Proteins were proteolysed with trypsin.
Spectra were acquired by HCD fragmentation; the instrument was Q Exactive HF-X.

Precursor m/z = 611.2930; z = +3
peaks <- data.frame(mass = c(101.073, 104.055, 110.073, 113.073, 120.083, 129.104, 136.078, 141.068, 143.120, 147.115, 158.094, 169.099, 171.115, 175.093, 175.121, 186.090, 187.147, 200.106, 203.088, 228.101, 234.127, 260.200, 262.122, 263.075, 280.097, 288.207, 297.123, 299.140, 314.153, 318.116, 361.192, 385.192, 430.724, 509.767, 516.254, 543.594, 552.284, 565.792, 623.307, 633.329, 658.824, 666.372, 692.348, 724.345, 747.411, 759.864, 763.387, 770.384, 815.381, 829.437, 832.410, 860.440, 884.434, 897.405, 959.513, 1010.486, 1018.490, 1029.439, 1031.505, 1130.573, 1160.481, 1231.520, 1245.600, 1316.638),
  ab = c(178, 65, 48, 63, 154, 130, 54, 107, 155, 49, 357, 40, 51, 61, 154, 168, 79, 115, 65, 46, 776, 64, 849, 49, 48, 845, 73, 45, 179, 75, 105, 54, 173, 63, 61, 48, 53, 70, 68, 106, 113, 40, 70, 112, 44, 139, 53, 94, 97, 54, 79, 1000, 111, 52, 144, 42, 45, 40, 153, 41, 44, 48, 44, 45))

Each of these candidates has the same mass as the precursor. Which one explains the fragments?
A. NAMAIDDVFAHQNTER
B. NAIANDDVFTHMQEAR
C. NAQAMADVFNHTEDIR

C, sequence NAQAMADVFNHTEDIR. Counting the matched b and y ions gives 2 for A, 2 for B and 16 for C.

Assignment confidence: 99%
Ion assignments:
175.121 → y1
288.207 → y2
633.329 → y5
770.384 → y6
884.434 → y7
1031.505 → y8
516.254 → y8++
1130.573 → y9
565.792 → y9++
1245.600 → y10
623.307 → y10++
1316.638 → y11
658.824 → y11++
724.345 → y12++
759.864 → y13++
186.090 → b2
314.153 → b3
385.192 → b4
815.381 → y14-NH3++
297.123 → b3-NH3
158.094 → a2
318.116 → internal MAD
361.192 → internal VFN
101.073 → imm. Q
104.055 → imm. M
110.073 → imm. H
120.083 → imm. F